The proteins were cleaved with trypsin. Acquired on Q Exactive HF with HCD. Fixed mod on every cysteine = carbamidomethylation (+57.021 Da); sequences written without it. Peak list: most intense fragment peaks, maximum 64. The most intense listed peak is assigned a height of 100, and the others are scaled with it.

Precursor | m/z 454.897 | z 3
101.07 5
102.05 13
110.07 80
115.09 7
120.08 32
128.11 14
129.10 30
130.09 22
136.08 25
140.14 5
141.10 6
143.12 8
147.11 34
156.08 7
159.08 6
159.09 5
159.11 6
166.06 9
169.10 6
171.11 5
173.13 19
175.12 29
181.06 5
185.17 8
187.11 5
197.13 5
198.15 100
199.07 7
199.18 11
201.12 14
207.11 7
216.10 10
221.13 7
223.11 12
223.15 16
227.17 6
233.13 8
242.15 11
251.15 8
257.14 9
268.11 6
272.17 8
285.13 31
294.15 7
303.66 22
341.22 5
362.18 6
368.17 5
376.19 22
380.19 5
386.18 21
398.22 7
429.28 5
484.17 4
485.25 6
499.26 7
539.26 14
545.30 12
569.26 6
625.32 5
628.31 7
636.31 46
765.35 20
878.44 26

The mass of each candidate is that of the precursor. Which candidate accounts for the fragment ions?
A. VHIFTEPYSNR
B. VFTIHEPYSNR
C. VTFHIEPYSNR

C. Matched b and y ions by option: 5 for A, 5 for B and 8 for C.

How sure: 99%
Ions assigned:
immonium H	110.07
y5	636.31
immonium F	120.08
y1	175.12
y7	878.44
immonium Y	136.08
y3	376.19
internal-TFH	386.18
y6	765.35
a2	173.13
b2	201.12
y4	539.26
immonium E	102.05
internal-TFHI	499.26
internal-FHI	398.22
internal-HIE-18	362.18
b4	485.25
internal-TFH-18	368.17
internal-HIE	380.19